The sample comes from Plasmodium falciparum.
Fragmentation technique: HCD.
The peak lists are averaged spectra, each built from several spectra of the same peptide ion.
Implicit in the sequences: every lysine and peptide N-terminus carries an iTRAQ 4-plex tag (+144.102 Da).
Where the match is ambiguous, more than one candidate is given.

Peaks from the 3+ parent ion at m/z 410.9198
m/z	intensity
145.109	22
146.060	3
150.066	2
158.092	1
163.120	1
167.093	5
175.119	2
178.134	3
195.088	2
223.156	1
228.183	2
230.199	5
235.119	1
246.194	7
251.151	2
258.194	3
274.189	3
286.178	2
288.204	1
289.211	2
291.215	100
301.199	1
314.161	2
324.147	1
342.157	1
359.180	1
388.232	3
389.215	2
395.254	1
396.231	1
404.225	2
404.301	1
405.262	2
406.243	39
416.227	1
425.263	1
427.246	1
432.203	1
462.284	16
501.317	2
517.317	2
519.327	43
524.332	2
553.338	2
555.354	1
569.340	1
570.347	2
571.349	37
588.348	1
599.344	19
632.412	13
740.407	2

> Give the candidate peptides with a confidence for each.
IFGHLIDK 99%

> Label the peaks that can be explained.
145.109  whole tag
167.093  internal GH-CO
195.088  internal GH
223.156  internal HL-CO
230.199  a1
251.151  internal HL
258.194  b1
274.189  y1-NH3
291.215  y1
342.157  internal FGH
388.232  y2-H2O
389.215  y2-NH3
405.262  b2
406.243  y2
462.284  b3
501.317  y3-H2O
519.327  y3
571.349  a4
599.344  b4
632.412  y4

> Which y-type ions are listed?
y1, y2, y3 and y4.

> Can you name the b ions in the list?
b1, b2, b3 and b4.